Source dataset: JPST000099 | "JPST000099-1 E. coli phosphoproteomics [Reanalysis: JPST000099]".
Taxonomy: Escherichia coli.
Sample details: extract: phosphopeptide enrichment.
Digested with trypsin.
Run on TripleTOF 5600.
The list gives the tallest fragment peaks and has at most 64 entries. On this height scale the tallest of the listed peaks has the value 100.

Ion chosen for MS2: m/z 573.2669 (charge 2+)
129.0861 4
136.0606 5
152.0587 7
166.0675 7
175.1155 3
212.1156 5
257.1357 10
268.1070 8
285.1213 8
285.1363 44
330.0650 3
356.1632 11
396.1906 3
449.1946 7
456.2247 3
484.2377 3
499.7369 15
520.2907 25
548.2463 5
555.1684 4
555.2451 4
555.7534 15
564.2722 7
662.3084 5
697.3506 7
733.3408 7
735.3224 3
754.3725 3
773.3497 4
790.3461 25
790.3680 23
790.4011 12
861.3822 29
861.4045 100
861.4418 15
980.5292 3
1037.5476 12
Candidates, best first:
- FHAGANVGC(cam)GR: 99%
Modified residues: carbamidomethylation on C9 | Theoretical neutral mass: 1144.5196 Da | Precursor error: -0.3 ppm | Bond coverage: 7 of 10 | Order not fixed by the main ion series: N6-V7, C9-R11
Annotation: 449.1946 y(4), 662.3084 y(6), 733.3408 y(7), 790.3680 y(8), 861.4045 y(9), 499.7369 y(10) 2+, 285.1363 b(2), 484.2377 b(5), 697.3506 b(7), 754.3725 b(8), 773.3497 y(8)-NH3, 564.2722 precursor-H2O 2+